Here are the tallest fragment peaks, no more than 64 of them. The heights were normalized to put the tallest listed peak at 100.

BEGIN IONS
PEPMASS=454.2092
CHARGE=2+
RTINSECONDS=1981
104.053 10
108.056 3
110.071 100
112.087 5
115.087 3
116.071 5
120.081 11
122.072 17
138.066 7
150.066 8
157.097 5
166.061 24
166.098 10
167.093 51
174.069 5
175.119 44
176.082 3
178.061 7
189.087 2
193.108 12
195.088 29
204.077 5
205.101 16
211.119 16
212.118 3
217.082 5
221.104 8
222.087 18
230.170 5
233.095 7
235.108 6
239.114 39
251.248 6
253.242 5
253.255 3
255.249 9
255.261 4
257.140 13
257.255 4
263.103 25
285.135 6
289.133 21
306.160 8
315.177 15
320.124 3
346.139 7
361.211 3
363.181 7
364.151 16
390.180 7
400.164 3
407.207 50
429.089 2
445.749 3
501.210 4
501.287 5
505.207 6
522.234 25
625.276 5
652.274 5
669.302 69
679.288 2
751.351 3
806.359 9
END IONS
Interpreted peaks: 104.053 [imm(M)], 110.071 [imm(H)], 112.087 [imm(R-NH3)], 120.081 [imm(F)], 175.119 [y1], 189.087 [internal DT-CO], 205.101 [internal TM-CO], 211.119 [a2], 217.082 [internal DT], 221.104 [b2-H2O], 233.095 [internal TM], 235.108 [internal FD-CO], 239.114 [b2], 257.140 [internal HF-CO], 263.103 [internal FD], 285.135 [internal HF], 289.133 [y2-NH3], 306.160 [y2], 346.139 [internal FDT-H2O], 364.151 [internal FDT], 390.180 [y3-NH3], 400.164 [internal HFD], 407.207 [y3], 501.210 [b4], 505.207 [y4-NH3], 522.234 [y4], 652.274 [y5-NH3], 669.302 [y5], 806.359 [y6]
Candidates:
1. THFDTMR: 99%
Monoisotopic mass: 906.4018 Da
Matched intensity: 65%
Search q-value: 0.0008
Observed mass: 906.404 Da

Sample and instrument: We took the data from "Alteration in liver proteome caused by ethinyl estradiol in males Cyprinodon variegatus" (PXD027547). Taxonomy: Cyprinodon variegatus. Sample conditions: run type: fraction series; material: liver; sex: male; TMT mix: 5 ethinyl estradiol 100 ng/L pools and 5 solvent control (DMSO) pools; time: 7 days exposure. Proteins were subjected to digestion with trypsin. Spectrometer: LTQ Orbitrap Elite.